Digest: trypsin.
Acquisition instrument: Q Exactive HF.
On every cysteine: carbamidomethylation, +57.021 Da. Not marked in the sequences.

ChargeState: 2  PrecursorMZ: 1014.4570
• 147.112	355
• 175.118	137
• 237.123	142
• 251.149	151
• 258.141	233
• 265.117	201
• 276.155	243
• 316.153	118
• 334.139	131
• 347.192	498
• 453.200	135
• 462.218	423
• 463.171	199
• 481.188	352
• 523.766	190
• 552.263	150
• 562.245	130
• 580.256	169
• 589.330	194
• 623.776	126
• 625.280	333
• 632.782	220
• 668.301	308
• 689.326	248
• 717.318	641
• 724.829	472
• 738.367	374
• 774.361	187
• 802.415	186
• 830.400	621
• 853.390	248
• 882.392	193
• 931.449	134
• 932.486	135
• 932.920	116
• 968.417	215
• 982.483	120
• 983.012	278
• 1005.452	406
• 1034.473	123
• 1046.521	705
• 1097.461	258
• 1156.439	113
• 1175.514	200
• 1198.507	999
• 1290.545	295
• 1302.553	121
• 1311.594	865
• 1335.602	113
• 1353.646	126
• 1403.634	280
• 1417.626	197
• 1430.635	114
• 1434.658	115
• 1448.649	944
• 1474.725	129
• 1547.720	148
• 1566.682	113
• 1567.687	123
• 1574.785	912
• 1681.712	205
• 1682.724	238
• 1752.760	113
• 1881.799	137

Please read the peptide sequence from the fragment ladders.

The neutral mass of the precursor (m/z 1014.4570, 2+) is 2026.899 Da.

In the y series, reading runs from the C-terminus and begins at water plus a proton (19.018):
y1 147.112: +128.094 = K
y2 276.155: +129.043 = E
y3 347.192: +71.037 = A
y4 462.218: +115.026 = D
y5 625.280: +163.062 = Y
y6 738.367: +113.087 = L/I
y7 853.390: +115.023 = D
y8 968.417: +115.027 = D
y9 1097.461: +129.044 = E
y10 1198.507: +101.046 = T
y11 1311.594: +113.087 = L/I
y12 1448.649: +137.055 = H
y13 1547.720: +99.071 = V
Remaining mass between the last y ion and MH+: 480.19 = an unresolved gap

b ladder as read from the N-terminus, with a proton (1.007) as the base:
b2 265.117: +264.110 = a gap (could be T + Y, in either order)
b4 481.188: +216.071 = a gap (could be D + T, or E + S, in either order)
b5 580.256: +99.068 = V
b6 717.318: +137.062 = H
b7 830.400: +113.082 = L/I
b8 931.449: +101.049 = T
b10 1175.514: +244.065 = a gap (could be D + E, in either order)
b11 1290.545: +115.031 = D
b12 1403.634: +113.089 = L/I
b13 1566.682: +163.048 = Y
b14 1681.712: +115.030 = D
b15 1752.760: +71.048 = A
b16 1881.799: +129.039 = E
How far from the last b ion to MH+ minus water? 128.10 = K

Result: (264.110 Da)(216.071 Da)VHLTEDDLYDAEK, incomplete where a mass is shown. L = Leu or Ile.

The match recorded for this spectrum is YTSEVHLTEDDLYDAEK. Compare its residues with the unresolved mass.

- YT: calculated 264.111, observed 264.110
- SE: calculated 216.075, observed 216.071
The whole peptide comes to 2026.901 Da, against 2026.899 measured.

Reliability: confident, 99%
Labelled peaks: 147.112 = y1 +K, 276.155 = y2 +E, 347.192 = y3 +A, 462.218 = y4 +D, 625.280 = y5 +Y, 738.367 = y6 +L, 853.390 = y7 +D, 968.417 = y8 +D, 1097.461 = y9 +E, 1198.507 = y10 +T, 1311.594 = y11 +L, 1448.649 = y12 +H, 724.829 = y12^2, 1547.720 = y13 +V, 774.361 = y13^2, 882.392 = y15^2 +SE, 932.920 = y16^2 +T, 265.117 = b2 +YT, 481.188 = b4 +SE, 580.256 = b5 +V, 717.318 = b6 +H, 830.400 = b7 +L, 931.449 = b8 +T, 1175.514 = b10 +ED, 1290.545 = b11 +D, 1403.634 = b12 +L, 1566.682 = b13 +Y, 1681.712 = b14 +D, 1752.760 = b15 +A, 1881.799 = b16 +E, 258.141 = y2-H2O, 1430.635 = y12-H2O, 334.139 = b3-H2O, 562.245 = b5-H2O, 237.123 = a2, 453.200 = a4, 552.263 = a5, 689.326 = a6, 1005.452 = precursor-H2O^2, 251.149 = HL internal, 1567.687 = b13 M+1, 1682.724 = b14 M+1